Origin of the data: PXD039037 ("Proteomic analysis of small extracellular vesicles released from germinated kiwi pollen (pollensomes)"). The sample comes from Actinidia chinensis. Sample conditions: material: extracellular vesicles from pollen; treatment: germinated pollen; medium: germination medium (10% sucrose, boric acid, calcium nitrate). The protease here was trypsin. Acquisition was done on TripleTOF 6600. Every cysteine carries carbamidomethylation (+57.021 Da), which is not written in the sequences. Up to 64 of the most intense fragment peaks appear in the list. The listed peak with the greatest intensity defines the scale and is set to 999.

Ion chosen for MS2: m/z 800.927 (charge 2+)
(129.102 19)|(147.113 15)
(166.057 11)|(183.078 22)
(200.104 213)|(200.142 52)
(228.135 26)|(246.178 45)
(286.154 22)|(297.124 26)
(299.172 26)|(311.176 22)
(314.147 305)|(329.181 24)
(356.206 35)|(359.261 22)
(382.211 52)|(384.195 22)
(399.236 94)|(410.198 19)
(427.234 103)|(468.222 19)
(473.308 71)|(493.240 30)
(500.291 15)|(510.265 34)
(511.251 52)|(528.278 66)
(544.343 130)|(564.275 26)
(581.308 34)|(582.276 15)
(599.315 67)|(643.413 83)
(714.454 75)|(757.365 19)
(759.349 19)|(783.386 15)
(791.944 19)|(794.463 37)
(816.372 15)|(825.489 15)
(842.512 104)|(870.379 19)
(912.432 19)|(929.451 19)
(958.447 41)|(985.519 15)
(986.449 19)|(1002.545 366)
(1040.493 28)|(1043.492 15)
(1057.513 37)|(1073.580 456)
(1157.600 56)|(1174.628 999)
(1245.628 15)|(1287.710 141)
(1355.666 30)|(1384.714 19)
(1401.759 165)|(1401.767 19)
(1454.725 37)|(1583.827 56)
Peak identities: y1-H2O 129.10 | y1 147.11 | b2-NH3 183.08 | b2 200.10 | int NI-CO 200.14 | int NI 228.14 | y2 246.18 | a3 286.15 | b3-NH3 297.12 | int QAV 299.17 | b3 314.15 | int NIT 329.18 | y3 359.26 | a4 399.24 | b4-NH3 410.20 | b4 427.23 | y4 473.31 | b5-H2O 510.27 | b5-NH3 511.25 | b5 528.28 | y5 544.34 | b6-H2O 581.31 | b6 599.32 | y6 643.41 | y7 714.45 | b7 759.35 | y8-NH3 825.49 | y8 842.51 | b8-NH3 870.38 | b9 958.45 | y9-NH3 985.52 | y9 1002.55 | b10-NH3 1040.49 | b10 1057.51 | y10 1073.58 | y11-NH3 1157.60 | y11 1174.63 | y12 1287.71 | b13 1355.67 | y13-NH3 1384.71 | y13 1401.76 | b14 1454.73
Possible peptides: {"AQNITACQAVANIVK": 0.99}
PTMs: only the fixed ones | Theoretical neutral mass: 1599.8403 Da | Explained intensity: 89% | Bond coverage: 13 of 14 | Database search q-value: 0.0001 | Neutral mass: 1599.839 Da